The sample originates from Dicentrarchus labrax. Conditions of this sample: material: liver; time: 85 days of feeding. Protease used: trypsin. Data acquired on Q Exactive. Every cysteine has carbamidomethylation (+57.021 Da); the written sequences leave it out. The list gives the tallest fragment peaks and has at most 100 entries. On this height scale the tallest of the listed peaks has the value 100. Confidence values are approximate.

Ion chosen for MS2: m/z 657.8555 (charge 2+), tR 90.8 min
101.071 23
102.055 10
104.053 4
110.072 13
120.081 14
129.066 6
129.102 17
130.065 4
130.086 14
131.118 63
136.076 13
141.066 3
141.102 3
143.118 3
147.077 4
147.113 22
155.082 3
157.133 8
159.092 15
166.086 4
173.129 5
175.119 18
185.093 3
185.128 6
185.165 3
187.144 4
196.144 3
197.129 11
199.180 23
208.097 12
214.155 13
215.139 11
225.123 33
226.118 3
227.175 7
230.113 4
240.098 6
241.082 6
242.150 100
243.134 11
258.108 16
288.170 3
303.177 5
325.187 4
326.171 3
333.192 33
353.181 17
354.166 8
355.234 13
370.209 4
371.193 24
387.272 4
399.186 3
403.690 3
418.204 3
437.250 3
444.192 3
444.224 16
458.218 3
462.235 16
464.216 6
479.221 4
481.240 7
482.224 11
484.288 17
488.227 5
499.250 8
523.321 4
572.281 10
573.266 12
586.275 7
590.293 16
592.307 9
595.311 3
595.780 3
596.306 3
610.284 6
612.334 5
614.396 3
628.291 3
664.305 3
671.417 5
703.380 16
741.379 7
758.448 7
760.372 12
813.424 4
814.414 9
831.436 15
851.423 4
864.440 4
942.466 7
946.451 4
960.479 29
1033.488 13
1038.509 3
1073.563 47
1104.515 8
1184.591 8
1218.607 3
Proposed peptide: IQLEQLQEWK
Reliability: confident, 99%
Molecular formula: C60H95N15O18; Monoisotopic mass: 1313.6980 Da; Precursor mass error: -1.1 ppm; Matched intensity: 58%; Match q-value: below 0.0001
Assigned peaks: imm. Q at 101.071, imm. E at 102.055, y1-H2O at 129.102, y1-NH3 at 130.086, y1 at 147.113, imm. W at 159.092, a2 at 214.155, int(LE-CO) at 215.139, b2-NH3 at 225.123, int(EQ-CO) at 230.113, int(EQ-H2O) at 240.098, b2 at 242.150, int(LE) at 243.134, int(EQ) at 258.108, y2 at 333.192, int(QLE-H2O) at 353.181, b3 at 355.234, int(QLQ) at 370.209, int(QLE) at 371.193, y3-H2O at 444.224, y3 at 462.235, int(QLEQ) at 499.250, y4-H2O at 572.281, y4-NH3 at 573.266, y4 at 590.293, y9-H2O^2+ at 592.307, b5-NH3 at 595.311, b5 at 612.334, y5 at 703.380, y6-H2O at 813.424, y6-NH3 at 814.414, y6 at 831.436, y7-H2O at 942.466, y7 at 960.479, y8 at 1073.563, y9-NH3 at 1184.591
Further peaks fit a co-eluting peptide: LLGSQEELASWGHEYVR (3+, m/z 658.66): y1 at 175.119, b2 at 227.175, y3 at 437.250, y6 at 760.372, y7 at 946.451, y8 at 1033.488, y9 at 1104.515